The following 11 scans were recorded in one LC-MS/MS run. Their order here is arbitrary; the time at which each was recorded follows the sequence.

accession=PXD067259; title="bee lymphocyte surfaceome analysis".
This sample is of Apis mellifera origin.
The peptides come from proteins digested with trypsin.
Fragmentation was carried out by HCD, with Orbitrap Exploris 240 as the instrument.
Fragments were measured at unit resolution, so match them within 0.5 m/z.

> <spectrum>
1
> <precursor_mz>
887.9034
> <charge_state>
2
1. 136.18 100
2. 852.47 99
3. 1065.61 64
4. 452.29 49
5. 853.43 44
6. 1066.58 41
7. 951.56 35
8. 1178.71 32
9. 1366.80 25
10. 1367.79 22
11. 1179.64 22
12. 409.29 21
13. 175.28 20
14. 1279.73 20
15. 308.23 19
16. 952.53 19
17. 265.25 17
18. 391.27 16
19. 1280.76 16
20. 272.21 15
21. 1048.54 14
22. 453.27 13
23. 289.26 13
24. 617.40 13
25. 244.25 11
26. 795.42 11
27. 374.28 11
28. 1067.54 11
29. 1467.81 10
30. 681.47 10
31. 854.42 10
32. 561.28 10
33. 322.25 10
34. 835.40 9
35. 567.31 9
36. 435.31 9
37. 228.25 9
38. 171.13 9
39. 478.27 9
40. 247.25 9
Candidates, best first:
- SGYTSTLNVGNNDYNR (99%)
Identified fragments: y1 (175.28); y2 (289.26); y3 (452.29); y4 (567.31); y5 (681.47); y6 (795.42); y7 (852.47); y8 (951.56); y9 (1065.61); y10 (1178.71); y11 (1279.73); y12 (1366.80); y13 (1467.81); b3 (308.23); b4 (409.29); y2-NH3 (272.21); y3-NH3 (435.31); y9-NH3 (1048.54); b4-H2O (391.27); b5-H2O (478.27); y7-NH3 or y15-H2O^2 (835.40); Y immonium (136.18); y3 M+1 (453.27); y7 M+1 (853.43); y8 M+1 (952.53); y9 M+1 (1066.58); y10 M+1 (1179.64); y11 M+1 (1280.76); y12 M+1 (1367.79)
RT (min): 19.2

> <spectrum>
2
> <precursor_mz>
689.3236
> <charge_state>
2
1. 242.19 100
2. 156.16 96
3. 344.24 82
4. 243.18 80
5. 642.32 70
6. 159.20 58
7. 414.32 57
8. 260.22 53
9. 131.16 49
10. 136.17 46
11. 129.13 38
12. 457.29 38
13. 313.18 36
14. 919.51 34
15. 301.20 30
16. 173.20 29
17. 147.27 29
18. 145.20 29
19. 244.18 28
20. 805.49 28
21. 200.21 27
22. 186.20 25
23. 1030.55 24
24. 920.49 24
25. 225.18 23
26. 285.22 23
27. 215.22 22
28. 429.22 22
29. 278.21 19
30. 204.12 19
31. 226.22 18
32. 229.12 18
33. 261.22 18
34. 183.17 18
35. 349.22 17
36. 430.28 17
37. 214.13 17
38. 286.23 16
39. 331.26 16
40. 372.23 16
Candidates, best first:
- SATAQNYGQITSH (99%)
Identified fragments: y1 (156.16); y3 (344.24); y4 (457.29); y6 (642.32); y7 (805.49); y8 (919.51); b2 (159.20); b3 (260.22); b4 (331.26); y2-H2O (225.18); y9-NH3 (1030.55); b3-H2O (242.19); b4-H2O (313.18); a2 (131.16); Y immonium (136.17); y8 M+1 (920.49)
RT (min): 11.1

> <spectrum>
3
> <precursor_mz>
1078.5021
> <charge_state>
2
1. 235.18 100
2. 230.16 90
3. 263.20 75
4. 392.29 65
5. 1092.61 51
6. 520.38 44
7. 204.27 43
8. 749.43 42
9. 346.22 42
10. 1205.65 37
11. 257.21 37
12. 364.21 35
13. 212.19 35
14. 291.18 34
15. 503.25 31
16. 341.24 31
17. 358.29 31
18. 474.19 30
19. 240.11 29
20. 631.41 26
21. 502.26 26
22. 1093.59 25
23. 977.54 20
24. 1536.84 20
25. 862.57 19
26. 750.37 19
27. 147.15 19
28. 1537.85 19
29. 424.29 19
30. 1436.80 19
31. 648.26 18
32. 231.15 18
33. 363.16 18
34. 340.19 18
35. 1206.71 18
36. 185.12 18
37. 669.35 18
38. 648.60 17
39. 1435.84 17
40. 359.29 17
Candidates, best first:
- DFTQQTTEIDDLTQQTSGK (99%)
Identified fragments: y1 (147.15); y2 (204.27); y3 (291.18); y4 (392.29); y5 (520.38); y6 (648.26); y7 (749.43); y8 (862.57); y9 (977.54); y10 (1092.61); y11 (1205.65); y13 (1435.84); y14 (1536.84); b2 (263.20); b3 (364.21); y5-H2O (502.26); y6-NH3 (631.41); b3-H2O (346.22); b4-H2O (474.19); a2 (235.18); y7 M+1 (750.37); y10 M+1 (1093.59); y11 M+1 (1206.71); y13 M+1 (1436.80); y14 M+1 (1537.85)
RT (min): 33.8

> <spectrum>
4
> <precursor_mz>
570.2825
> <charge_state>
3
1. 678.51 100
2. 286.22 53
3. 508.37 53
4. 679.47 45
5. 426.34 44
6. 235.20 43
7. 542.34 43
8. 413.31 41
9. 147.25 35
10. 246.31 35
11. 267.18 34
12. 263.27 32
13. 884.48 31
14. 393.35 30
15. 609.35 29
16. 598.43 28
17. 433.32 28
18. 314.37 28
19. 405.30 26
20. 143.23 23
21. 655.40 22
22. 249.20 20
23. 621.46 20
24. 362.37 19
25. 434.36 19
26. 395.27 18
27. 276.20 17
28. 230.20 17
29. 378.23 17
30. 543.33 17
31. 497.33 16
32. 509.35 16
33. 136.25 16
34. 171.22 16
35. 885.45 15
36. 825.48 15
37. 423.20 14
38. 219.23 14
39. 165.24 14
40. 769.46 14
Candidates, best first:
- FQHELNDFGIDFVK (99%)
Identified fragments: y1 (147.25); y2 (246.31); y3 (393.35); y4 (508.37); y5 (621.46); y6 (678.51); y7 (825.48); b2 (276.20); b4 (542.34); b5 (655.40); b6 (769.46); b7 (884.48); b3-H2O (395.27); b3 or y7^2 (413.31); y4 M+1 (509.35); b4 M+1 (543.33); y6 M+1 (679.47); b7 M+1 (885.45)
RT (min): 41.7

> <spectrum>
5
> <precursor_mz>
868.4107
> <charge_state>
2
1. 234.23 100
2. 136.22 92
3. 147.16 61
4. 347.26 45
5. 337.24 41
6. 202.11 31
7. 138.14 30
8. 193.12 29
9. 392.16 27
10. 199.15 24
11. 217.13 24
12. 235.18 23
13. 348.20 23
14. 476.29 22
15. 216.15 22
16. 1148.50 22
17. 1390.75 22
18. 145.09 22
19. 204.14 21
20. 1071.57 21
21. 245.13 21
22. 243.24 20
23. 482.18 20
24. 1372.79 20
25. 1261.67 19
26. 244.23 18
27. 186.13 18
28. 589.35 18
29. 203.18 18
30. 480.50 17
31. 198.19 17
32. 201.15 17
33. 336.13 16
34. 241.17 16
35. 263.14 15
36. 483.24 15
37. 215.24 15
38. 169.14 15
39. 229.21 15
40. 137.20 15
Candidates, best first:
- SGGYDSVDHTQIELSK (99%)
Identified fragments: y1 (147.16); y2 (234.23); y3 (347.26); y4 (476.29); y5 (589.35); b2 (145.09); b3 (202.11); y2-H2O (216.15); y2-NH3 (217.13); a4 (337.24); Y immonium (136.22)
RT (min): 19.4

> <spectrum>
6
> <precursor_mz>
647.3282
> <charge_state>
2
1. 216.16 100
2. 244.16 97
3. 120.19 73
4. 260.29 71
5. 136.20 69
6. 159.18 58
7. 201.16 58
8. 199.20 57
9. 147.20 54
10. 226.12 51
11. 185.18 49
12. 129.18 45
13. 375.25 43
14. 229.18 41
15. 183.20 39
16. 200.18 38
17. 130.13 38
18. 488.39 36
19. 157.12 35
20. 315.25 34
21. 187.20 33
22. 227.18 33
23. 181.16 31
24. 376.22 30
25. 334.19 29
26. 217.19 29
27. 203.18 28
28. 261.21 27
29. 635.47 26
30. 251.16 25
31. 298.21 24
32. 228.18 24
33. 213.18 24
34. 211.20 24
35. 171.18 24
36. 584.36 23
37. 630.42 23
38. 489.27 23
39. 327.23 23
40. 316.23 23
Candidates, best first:
- NEAGTWFLDLK (99%)
Identified fragments: y1 (147.20); y2 (260.29); y3 (375.25); y4 (488.39); y5 (635.47); b2 (244.16); b3 (315.25); y1-H2O (129.18); b2-H2O (226.12); b3-NH3 (298.21); a2 (216.16); F immonium (120.19); W immonium (159.18)
RT (min): 44.5

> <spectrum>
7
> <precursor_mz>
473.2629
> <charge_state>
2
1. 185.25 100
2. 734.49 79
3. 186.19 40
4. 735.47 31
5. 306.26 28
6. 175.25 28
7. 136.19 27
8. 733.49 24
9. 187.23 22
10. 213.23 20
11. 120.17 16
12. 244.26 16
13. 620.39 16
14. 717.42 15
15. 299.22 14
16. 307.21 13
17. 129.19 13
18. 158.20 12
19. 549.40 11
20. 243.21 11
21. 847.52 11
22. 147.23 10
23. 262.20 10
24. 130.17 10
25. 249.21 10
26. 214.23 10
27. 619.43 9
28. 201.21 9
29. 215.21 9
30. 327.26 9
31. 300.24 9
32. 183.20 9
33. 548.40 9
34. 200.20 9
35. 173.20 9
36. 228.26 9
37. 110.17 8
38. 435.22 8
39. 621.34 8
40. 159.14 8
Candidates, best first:
- VINALEMR (99%)
Identified fragments: y1 (175.25); y2 (306.26); y3 (435.22); y4 (548.40); y5 (619.43); y6 (733.49); b2 (213.23); b3 (327.26); y1-NH3 (158.20); a2 (185.25); a3 (299.22)
RT (min): 20.4

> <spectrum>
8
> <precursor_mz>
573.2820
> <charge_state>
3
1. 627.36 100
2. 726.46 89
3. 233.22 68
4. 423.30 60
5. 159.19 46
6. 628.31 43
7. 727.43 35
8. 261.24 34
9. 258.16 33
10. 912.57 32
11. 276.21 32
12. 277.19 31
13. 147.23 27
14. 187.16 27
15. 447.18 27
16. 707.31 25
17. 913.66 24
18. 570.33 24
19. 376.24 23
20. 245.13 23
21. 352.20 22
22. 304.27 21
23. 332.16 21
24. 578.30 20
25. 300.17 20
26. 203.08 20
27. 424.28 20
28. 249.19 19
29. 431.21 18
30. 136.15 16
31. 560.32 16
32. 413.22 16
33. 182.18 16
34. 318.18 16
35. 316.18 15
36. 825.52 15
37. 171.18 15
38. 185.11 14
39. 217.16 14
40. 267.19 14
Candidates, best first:
- FLDSDEVSVVGFFEK (99%)
Identified fragments: y1 (147.23); y2 (276.21); y3 (423.30); y4 (570.33); y5 (627.36); y6 (726.46); y7 (825.52); y7^2 (413.22); y8 (912.57); b2 (261.24); b3 (376.24); b5 (578.30); b6 (707.31); b8^2 (447.18); y2-H2O (258.16); b5-H2O (560.32); a2 (233.22); y3 M+1 (424.28); y5 M+1 (628.31); y6 M+1 (727.43)
RT (min): 49.2

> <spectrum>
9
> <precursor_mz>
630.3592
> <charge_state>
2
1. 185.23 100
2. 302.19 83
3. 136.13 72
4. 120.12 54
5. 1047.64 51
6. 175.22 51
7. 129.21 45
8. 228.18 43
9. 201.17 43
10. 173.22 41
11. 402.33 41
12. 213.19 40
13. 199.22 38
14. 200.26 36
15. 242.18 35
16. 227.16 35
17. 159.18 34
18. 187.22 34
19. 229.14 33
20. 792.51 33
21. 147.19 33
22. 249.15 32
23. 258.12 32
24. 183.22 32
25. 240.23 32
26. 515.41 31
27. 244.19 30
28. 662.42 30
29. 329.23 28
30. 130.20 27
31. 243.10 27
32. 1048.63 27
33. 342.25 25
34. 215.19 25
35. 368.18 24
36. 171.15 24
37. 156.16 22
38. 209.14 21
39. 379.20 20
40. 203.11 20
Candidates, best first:
- IVEQQFILNR (99%)
Identified fragments: y1 (175.22); y3 (402.33); y4 (515.41); y5 (662.42); y8 (1047.64); b2 (213.19); b3 (342.25); a2 (185.23); F immonium (120.12); y8 M+1 (1048.63)
RT (min): 27.4

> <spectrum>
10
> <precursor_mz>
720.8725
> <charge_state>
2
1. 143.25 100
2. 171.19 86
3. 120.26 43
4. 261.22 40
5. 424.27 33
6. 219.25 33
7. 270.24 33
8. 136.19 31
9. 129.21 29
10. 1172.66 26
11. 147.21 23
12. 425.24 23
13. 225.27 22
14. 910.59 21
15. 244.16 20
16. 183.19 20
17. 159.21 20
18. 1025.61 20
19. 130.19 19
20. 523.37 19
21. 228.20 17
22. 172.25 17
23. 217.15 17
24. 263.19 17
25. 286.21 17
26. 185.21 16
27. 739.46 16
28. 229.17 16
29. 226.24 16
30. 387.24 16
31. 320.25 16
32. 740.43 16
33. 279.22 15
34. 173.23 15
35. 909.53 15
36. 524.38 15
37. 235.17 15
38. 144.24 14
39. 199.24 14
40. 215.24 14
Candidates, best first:
- GIVFDGLTDVYNK (99%)
Identified fragments: y1 (147.21); y2 (261.22); y3 (424.27); y4 (523.37); y6 (739.46); y8 (909.53); b2 (171.19); b3 (270.24); y1-H2O (129.21); y2-NH3 (244.16); a2 (143.25); F immonium (120.26); Y immonium (136.19)
RT (min): 40.0

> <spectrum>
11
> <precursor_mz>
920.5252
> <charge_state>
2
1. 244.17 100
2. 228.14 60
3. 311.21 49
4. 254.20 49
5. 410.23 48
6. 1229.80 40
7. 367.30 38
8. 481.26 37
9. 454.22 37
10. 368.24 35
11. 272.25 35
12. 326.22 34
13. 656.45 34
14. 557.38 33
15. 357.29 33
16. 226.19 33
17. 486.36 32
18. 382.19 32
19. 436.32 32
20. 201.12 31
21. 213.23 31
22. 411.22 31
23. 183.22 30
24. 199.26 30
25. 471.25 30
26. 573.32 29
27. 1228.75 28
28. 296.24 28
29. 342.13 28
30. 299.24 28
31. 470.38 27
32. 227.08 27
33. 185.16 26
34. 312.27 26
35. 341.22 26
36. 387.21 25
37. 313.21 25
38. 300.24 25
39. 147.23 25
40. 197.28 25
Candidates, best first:
- AGVASLLTTAEAVVAELPK (99%)
Identified fragments: y1 (147.23); y2 (244.17); y3 (357.29); y4 (486.36); y5 (557.38); y6 (656.45); y12 (1228.75); b3 (228.14); b4 (299.24); y2-H2O (226.19); b6-H2O (481.26); a6 (471.25)
RT (min): 51.6